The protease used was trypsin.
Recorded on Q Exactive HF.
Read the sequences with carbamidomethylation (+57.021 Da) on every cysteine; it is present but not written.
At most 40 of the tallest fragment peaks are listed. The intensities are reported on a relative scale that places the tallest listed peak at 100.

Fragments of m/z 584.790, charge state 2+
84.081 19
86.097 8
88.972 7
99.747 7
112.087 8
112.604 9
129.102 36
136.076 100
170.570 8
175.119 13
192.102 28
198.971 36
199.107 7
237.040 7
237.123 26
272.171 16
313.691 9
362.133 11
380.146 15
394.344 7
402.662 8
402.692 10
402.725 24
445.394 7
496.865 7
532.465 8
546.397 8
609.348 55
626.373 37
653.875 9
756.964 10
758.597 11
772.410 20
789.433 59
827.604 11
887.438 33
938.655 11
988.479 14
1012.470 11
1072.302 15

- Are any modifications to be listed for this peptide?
  Nope.

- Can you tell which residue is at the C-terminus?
  R, that is, arginine.

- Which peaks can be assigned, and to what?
  112.087: imm(R-17); 136.076: imm(Y); 175.119: y1; 199.107: int(PT); 237.123: a2; 272.171: y2; 313.691: y5(2+); 362.133: b3-18; 380.146: b3; 609.348: y5-17; 626.373: y5; 772.410: y6-17; 789.433: y6; 887.438: y7-17; 988.479: y8-17

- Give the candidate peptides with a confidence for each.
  {"YTDYPTRPR": "confident"}

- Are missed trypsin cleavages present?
  No missed sites.

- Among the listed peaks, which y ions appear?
  y1, y2, y5 and y6.

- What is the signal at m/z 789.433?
  m/z 789.433 corresponds to y6, i.e. the last 6 residues (YPTRPR), charge 1+.